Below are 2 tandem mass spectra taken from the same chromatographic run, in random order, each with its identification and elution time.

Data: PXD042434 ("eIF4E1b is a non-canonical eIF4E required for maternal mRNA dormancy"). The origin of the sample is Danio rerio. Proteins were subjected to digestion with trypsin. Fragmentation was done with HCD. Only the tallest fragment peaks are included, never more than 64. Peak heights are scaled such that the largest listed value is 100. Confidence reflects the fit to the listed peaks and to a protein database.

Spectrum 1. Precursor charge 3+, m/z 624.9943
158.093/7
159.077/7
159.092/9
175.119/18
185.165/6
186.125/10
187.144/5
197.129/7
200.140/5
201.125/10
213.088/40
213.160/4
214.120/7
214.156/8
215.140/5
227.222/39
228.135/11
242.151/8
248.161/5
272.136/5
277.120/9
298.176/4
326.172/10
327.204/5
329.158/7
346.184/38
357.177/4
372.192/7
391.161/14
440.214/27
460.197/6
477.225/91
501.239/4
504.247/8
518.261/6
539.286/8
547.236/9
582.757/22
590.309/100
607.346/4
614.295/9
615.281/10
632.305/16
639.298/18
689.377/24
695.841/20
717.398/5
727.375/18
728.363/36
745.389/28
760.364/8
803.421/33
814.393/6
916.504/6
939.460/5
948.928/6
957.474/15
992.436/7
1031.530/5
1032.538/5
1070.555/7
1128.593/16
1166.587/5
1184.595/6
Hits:
  QLFENIPDINVIMGGGR [confident]
Labelled peaks:
158.093/7 (y1-NH3)
159.077/7 (?)
159.092/9 (?)
175.119/18 (y1)
185.165/6 (internal-VI-CO)
186.125/10 (internal-NV-CO)
187.144/5 (?)
197.129/7 (?)
200.140/5 (internal-NI-CO)
201.125/10 (?)
213.088/40 (internal-PD)
213.160/4 (internal-VI)
214.120/7 (internal-NV)
214.156/8 (a2)
215.140/5 (?)
227.222/39 (?)
228.135/11 (internal-NI)
242.151/8 (b2)
248.161/5 (?)
272.136/5 (y3-NH3)
277.120/9 (internal-FE)
298.176/4 (?)
326.172/10 (internal-IPD)
327.204/5 (internal-INV)
329.158/7 (y4-NH3)
346.184/38 (y4)
357.177/4 (internal-ENI)
372.192/7 (b3-NH3)
391.161/14 (internal-FEN)
440.214/27 (internal-NIPD)
460.197/6 (y5-NH3)
477.225/91 (y5)
501.239/4 (b4-NH3)
504.247/8 (internal-LFEN)
518.261/6 (b4)
539.286/8 (internal-PDINV)
547.236/9 (?)
582.757/22 (?)
590.309/100 (y6)
607.346/4 (?)
614.295/9 (b5-H2O)
615.281/10 (b5-NH3)
632.305/16 (b5)
639.298/18 (?)
689.377/24 (y7)
695.841/20 (?)
717.398/5 (a6)
727.375/18 (b6-H2O)
728.363/36 (b6-NH3)
745.389/28 (b6)
760.364/8 (?)
803.421/33 (y8)
814.393/6 (?)
916.504/6 (y9)
939.460/5 (b8-H2O)
948.928/6 (?)
957.474/15 (b8)
992.436/7 (?)
1031.530/5 (y10)
1032.538/5 (y10 iso1)
1070.555/7 (b9)
1128.593/16 (y11)
1166.587/5 (b10-H2O)
1184.595/6 (b10)
Eluted at 117.7 min

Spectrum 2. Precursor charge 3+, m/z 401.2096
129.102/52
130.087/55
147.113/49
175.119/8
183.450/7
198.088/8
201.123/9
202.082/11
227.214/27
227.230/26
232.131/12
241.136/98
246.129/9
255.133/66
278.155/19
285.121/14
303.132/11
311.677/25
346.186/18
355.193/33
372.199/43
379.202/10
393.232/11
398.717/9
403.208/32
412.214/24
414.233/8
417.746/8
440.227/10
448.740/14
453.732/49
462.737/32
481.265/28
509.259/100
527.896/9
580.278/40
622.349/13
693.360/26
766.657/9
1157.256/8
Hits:
  RAGSHISNTMK [confident]
Labelled peaks:
129.102/52 (y1-H2O)
130.087/55 (y1-NH3)
147.113/49 (y1)
175.119/8 (?)
183.450/7 (?)
198.088/8 (?)
201.123/9 (internal-IS)
202.082/11 (internal-SN)
227.214/27 (?)
227.230/26 (?)
232.131/12 (?)
241.136/98 (?)
246.129/9 (b5-H2O++)
255.133/66 (b5++)
278.155/19 (y2)
285.121/14 (internal-SNT-H2O)
303.132/11 (internal-SNT)
311.677/25 (b6++)
346.186/18 (b7-H2O++)
355.193/33 (b7++)
372.199/43 (b4)
379.202/10 (y3)
393.232/11 (?)
398.717/9 (?)
403.208/32 (b8-H2O++)
412.214/24 (b8++)
414.233/8 (?)
417.746/8 (?)
440.227/10 (?)
448.740/14 (?)
453.732/49 (b9-H2O++)
462.737/32 (b9++)
481.265/28 (a5)
509.259/100 (b5)
527.896/9 (?)
580.278/40 (y5)
622.349/13 (b6)
693.360/26 (y6)
766.657/9 (?)
1157.256/8 (?)
Eluted at 10.3 min